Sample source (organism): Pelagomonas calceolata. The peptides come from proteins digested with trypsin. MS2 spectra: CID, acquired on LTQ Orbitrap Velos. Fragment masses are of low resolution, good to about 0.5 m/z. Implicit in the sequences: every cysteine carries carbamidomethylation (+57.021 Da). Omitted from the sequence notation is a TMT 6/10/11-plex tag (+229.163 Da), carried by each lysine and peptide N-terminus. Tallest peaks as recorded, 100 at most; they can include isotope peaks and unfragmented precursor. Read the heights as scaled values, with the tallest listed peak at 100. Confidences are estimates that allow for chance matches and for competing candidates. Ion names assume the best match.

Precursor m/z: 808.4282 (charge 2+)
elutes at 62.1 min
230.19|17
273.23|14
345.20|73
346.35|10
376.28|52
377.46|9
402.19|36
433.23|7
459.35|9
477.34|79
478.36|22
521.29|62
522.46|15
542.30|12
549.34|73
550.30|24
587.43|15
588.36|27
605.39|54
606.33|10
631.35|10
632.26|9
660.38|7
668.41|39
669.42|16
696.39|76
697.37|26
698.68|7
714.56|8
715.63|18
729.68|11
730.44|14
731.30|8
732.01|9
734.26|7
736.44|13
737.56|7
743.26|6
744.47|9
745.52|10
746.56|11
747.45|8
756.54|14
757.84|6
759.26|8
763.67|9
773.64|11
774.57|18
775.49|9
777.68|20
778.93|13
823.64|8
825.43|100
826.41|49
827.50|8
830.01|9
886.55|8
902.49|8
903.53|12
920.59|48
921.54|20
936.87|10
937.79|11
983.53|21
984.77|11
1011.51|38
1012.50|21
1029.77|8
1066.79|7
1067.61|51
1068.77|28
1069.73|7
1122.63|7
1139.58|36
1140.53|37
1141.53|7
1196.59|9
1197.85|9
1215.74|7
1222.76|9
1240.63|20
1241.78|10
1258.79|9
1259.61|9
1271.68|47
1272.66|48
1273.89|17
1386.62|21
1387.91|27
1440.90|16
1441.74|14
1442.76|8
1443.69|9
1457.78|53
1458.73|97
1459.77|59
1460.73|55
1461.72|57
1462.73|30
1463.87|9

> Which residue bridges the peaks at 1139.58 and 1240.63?
Between the peaks lies a gap of 101.05, matching threonine (T), for which the residue mass is 101.05.

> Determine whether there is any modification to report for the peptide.
No, there is none to report.

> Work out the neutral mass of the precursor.
Computed: 1614.842 Da. Method: (m/z − 1.00728) × 2.

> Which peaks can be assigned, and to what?
345.20 → b1
376.28 → y1
377.46 → y1+i
402.19 → b2
459.35 → y2-H2O
477.34 → y2
478.36 → y2+i
521.29 → a3
549.34 → b3
550.30 → b3+i
587.43 → y3-H2O
588.36 → y3-NH3
605.39 → y3
606.33 → y3+i
696.39 → b4
697.37 → b4+i
825.43 → b5
826.41 → b5+i
902.49 → y5-H2O
903.53 → y5-NH3
920.59 → y5
921.54 → y5+i
983.53 → a6
1011.51 → b6
1012.50 → b6+i
1067.61 → y6
1068.77 → y6+i
1122.63 → b7-NH3
1139.58 → b7
1240.63 → b8
1241.78 → b8+i
1271.68 → y8

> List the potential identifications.
DGFFEWQTK
Chance of being right: 0.99
Next best: n/a